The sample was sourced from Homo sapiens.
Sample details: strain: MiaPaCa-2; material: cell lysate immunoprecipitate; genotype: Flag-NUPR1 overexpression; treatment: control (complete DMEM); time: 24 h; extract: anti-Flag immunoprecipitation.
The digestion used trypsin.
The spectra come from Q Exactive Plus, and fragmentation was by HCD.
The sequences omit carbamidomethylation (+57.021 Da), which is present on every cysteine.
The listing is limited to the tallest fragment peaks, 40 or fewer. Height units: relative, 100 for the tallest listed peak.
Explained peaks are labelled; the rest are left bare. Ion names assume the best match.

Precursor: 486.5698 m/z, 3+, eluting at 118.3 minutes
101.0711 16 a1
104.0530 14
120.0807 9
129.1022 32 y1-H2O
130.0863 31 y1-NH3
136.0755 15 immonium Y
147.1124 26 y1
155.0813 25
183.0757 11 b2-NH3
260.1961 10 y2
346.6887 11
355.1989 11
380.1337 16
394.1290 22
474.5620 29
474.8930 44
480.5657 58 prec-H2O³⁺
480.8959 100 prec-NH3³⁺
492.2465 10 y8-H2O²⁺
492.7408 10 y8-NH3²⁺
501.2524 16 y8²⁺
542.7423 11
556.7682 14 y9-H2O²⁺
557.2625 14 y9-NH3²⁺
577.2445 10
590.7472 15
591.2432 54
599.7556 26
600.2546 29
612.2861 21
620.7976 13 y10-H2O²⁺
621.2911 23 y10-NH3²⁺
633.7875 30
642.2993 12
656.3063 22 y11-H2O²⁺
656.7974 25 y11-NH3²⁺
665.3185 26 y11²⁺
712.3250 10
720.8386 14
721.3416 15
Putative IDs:
1. QAQEYEALLNIK with a calcium ion in place of two protons (+37.947 Da) (unlocalised)	40%